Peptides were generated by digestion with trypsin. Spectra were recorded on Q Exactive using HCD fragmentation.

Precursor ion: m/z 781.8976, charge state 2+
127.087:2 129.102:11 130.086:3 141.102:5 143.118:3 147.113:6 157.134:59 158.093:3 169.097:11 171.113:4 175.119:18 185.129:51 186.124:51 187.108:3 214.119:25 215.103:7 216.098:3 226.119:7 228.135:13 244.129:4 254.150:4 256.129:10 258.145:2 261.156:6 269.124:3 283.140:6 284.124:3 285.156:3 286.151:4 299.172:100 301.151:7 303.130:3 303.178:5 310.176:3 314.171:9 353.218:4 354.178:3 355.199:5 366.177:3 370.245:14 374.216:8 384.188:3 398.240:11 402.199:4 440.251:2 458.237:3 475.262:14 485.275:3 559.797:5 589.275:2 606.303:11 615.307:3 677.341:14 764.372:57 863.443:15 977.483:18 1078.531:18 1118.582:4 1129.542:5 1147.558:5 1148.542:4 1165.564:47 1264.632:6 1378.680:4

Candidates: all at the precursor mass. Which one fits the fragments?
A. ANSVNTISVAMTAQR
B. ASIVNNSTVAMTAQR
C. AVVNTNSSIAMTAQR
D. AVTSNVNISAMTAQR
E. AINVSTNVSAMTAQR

(E)
b and y ions matched to peaks: 7 for A, 8 for B, 9 for C, 8 for D and 17 for E.

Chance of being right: 90%
Peak labels: y1+ +R = 175.119; y2+ +Q = 303.178; y3+ +A = 374.216; y4+ +T = 475.262; y5+ +M = 606.303; y6+ +A = 677.341; y7+ +S = 764.372; y8+ +V = 863.443; y9+ +N = 977.483; y10+ +T = 1078.531; y11+ +S = 1165.564; y12+ +V = 1264.632; y13+ +N = 1378.680; b2+ +AI = 185.129; b3+ +N = 299.172; b4+ +V = 398.240; b5+ +S = 485.275; y1-NH3+ = 158.093; y2-NH3+ = 286.151; y4-NH3+ = 458.237; y5-NH3+ = 589.275; y11-H2O+ = 1147.558; y11-NH3+ = 1148.542; a2+ = 157.134; a4+ = 370.245; VS-H2O internal = 169.097; NV-CO internal = 186.124; VS internal = 187.108; NV internal = 214.119; TN internal = 216.098; IN internal = 228.135; VSA internal = 258.145; NVS-H2O internal = 283.140; NVS internal = 301.151; STN internal = 303.130; NVST internal = 402.199